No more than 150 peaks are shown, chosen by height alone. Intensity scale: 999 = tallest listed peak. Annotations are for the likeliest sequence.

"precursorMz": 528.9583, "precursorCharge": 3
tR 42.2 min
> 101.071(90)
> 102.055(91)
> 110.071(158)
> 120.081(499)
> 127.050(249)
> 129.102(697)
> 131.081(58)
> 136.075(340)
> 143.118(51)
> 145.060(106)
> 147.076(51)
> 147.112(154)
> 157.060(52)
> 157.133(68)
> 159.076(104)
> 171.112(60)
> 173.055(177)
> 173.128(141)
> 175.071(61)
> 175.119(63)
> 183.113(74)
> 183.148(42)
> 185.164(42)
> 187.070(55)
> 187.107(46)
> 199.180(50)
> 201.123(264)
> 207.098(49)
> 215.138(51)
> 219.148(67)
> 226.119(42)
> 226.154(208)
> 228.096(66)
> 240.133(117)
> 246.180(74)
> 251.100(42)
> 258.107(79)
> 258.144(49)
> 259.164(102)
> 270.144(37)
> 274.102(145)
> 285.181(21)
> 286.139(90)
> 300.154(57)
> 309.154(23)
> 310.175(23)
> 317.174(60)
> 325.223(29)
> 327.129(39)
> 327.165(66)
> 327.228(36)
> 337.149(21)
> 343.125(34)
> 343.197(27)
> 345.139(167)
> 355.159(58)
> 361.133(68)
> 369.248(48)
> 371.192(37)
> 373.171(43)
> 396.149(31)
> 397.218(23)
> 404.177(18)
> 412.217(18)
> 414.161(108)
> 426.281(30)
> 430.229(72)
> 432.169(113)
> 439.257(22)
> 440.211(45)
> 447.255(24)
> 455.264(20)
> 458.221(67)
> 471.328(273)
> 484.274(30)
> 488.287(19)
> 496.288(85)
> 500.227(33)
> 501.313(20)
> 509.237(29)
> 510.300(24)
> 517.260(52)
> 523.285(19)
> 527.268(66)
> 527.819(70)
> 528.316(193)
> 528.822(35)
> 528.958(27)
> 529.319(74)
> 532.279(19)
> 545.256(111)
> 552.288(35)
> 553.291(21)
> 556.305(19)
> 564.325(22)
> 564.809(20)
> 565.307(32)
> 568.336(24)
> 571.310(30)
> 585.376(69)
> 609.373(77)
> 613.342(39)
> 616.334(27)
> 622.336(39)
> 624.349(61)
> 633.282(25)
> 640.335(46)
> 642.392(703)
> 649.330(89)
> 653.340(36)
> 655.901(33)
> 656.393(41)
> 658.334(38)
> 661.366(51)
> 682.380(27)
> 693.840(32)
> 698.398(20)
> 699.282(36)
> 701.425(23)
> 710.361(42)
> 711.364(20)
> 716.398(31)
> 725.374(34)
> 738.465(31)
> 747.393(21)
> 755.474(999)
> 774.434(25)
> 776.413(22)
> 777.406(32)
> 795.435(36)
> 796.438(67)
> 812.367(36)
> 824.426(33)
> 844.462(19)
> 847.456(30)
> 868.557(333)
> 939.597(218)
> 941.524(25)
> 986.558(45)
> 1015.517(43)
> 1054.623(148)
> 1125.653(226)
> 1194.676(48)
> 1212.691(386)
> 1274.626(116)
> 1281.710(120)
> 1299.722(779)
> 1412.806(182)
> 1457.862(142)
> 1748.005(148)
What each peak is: 129.102 [y1-18]; 131.081 [internal SA-28]; 143.118 [internal LG-28]; 145.060 [a2]; 147.076 [internal SS-28]; 147.112 [y1]; 157.060 [internal SS-18]; 159.076 [internal SA]; 171.112 [internal LG]; 173.055 [b2]; 173.128 [internal LS-28]; 175.071 [internal SS]; 183.113 [internal LS-18]; 187.070 [internal AD]; 201.123 [internal LS]; 226.154 [internal PK]; 246.180 [y2]; 258.107 [internal ADA]; 258.144 [a3]; 274.102 [internal SAD]; 286.139 [b3]; 300.154 [internal DAI]; 325.223 [internal PKV]; 345.139 [internal SADA]; 355.159 [b4-18]; 361.133 [internal SSAD]; 371.192 [internal ADAI]; 373.171 [b4]; 397.218 [internal GNPK]; 471.328 [y4]; 523.285 [prec-17^3]; 528.958 [prec^3]; 585.376 [y5]; 642.392 [y6]; 698.398 [y14-17^2]; 755.474 [y7]; 868.557 [y8]; 939.597 [y9]; 1054.623 [y10]; 1125.653 [y11]; 1194.676 [y12-18]; 1212.691 [y12]; 1281.710 [y13-18]; 1299.722 [y13]; 1412.806 [y14]
Peptide candidates:
1. GDLSSADAILGNPKVK, 0.99
Modifications: none; Formula: C68H117N19O24; Precursor error: +0.7 ppm; Protein: Hemoglobin fetal subunit beta (P02081); Position in protein: 45-60; Precursor neutral mass: 1583.853 Da

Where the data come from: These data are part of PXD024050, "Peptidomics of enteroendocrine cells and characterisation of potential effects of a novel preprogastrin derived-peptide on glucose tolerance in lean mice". Organism: Mus musculus. Undigested sample; no protease applied. MS instrument: Q Exactive.